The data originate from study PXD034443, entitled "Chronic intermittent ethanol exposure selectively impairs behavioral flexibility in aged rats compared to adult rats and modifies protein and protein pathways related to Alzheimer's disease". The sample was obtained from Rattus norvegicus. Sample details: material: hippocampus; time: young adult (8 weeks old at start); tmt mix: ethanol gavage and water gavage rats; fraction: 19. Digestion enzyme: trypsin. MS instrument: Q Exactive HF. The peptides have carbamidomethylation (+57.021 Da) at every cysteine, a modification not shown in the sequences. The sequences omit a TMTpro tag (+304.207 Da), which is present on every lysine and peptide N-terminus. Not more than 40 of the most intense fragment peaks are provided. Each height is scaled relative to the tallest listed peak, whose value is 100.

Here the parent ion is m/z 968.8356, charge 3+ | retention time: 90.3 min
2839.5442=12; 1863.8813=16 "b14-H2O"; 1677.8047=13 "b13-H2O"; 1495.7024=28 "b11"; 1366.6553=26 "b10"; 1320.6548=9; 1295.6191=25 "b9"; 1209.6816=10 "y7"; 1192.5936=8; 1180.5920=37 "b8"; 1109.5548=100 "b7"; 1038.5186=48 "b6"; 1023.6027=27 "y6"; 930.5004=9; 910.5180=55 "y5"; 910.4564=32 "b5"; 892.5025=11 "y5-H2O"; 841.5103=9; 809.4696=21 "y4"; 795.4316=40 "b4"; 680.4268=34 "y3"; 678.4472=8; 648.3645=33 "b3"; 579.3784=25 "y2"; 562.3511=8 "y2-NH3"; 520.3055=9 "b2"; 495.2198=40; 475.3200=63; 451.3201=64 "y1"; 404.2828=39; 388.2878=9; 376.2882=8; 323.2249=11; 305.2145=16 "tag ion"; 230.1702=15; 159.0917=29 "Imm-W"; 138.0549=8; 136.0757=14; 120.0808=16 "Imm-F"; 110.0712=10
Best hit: SQQFDQAADAELSWITETQK
Reliability: 0.99
Could also be: none found
PTMs: only the fixed ones
Precursor mass error: +1.8 ppm
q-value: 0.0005
Neutral mass: 2903.485 Da
Stretches of unproven order: S1-Q2, L12-S13